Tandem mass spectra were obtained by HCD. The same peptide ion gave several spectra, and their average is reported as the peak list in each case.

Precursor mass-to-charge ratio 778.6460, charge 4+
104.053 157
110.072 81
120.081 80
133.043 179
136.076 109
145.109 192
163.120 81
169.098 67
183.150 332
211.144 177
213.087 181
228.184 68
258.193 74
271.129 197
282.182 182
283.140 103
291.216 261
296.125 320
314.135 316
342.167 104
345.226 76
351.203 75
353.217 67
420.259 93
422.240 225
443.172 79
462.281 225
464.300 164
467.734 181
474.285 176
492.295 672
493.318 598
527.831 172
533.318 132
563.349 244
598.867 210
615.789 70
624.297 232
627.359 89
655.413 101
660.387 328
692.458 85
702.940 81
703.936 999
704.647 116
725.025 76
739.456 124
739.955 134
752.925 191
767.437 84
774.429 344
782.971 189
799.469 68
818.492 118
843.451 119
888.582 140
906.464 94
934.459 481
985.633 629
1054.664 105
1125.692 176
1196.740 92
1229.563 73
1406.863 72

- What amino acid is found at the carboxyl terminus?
  Lysine, K.

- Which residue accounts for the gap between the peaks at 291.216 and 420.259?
  Delta = 129.043; match: glutamate (E) (residue mass 129.043).

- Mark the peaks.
  104.05  imm M
120.08  imm F
133.04  imm C(cam)
145.11  whole tag
169.10  int(PA)
183.15  int(PI-28)
211.14  int(PI)
213.09  int(PD)
258.19  b1
282.18  int(API)
283.14  int(PAN)
291.22  y1
296.13  int(PDT-18)
314.14  int(PDT)
345.23  b2
353.22  int(APIA)
420.26  y2
443.17  int(PANC[+57.0215])
464.30  a3
474.29  b3-18
492.30  b3
493.32  y6^2+
527.83  y7-98^2+
563.35  y8-98^2+
598.87  y9-98^2+
655.41  y10-98^2+
660.39  b5
692.46  y3
703.94  y11-98^2+
739.46  y12-98^2+
739.96  y12-98^2+ isotope
752.93  y11^2+
774.43  b6
782.97  y13-98^2+
818.49  y14-98^2+
888.58  y5
906.46  a7
934.46  b7
985.63  y6
1054.66  y7-98
1125.69  y8-98
1196.74  y9-98
1406.86  y11-98

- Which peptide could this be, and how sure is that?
  * [+144.1021]-ISFPANC[+57.0215]PDTMASAPIAAS[+79.9663]PPVK[+144.1021]EK[+144.1021] | confident, 99%

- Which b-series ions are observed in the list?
  b1, b2, b3, b5, b6 and b7.

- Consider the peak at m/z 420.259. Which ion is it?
  m/z: 420.259 | Ion: y2 | Description: the last 2 residues (EK), charge 1+